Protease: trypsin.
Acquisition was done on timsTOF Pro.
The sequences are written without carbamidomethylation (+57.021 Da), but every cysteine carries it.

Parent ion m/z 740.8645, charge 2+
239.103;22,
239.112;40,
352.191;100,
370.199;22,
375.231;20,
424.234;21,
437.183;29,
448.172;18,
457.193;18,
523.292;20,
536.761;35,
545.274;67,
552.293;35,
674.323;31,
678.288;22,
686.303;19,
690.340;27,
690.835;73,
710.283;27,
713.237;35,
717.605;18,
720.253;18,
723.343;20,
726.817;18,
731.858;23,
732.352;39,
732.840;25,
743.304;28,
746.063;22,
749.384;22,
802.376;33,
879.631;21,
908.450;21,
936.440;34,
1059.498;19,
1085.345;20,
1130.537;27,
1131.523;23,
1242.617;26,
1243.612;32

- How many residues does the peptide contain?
  The peptide has 12 residues.

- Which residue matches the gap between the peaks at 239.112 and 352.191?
  Taking the difference yields 113.079, in agreement with leucine or isoleucine (L/I), residue mass 113.084.

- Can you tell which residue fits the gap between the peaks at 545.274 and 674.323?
  A gap of 129.049 fits glutamate (E), residue mass 129.043.

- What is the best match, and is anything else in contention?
  1. THLAQQQEPWSR, 99%

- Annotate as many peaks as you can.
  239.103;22 unassigned,
239.112;40 b2,
352.191;100 b3,
370.199;22 unassigned,
375.231;20 unassigned,
424.234;21 unassigned,
437.183;29 unassigned,
448.172;18 unassigned,
457.193;18 unassigned,
523.292;20 unassigned,
536.761;35 unassigned,
545.274;67 y4,
552.293;35 unassigned,
674.323;31 y5,
678.288;22 unassigned,
686.303;19 unassigned,
690.340;27 y11++,
690.835;73 unassigned,
710.283;27 unassigned,
713.237;35 unassigned,
717.605;18 unassigned,
720.253;18 unassigned,
723.343;20 unassigned,
726.817;18 unassigned,
731.858;23 p-H2O++,
732.352;39 p-NH3++,
732.840;25 unassigned,
743.304;28 unassigned,
746.063;22 unassigned,
749.384;22 unassigned,
802.376;33 y6,
879.631;21 unassigned,
908.450;21 a8,
936.440;34 b8,
1059.498;19 unassigned,
1085.345;20 unassigned,
1130.537;27 unassigned,
1131.523;23 unassigned,
1242.617;26 y10,
1243.612;32 y10 isotope

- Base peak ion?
  The annotation at m/z 352.191 is b3, which stands for the first 3 residues (THL), charge 1+.

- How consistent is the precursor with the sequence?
  m/z (calc) = 740.8682; error = -5.0 ppm.

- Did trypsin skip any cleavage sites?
  None.

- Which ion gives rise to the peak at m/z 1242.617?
  mz=1242.617; ion=y10; description=the last 10 residues (LAQQQEPWSR), charge 1+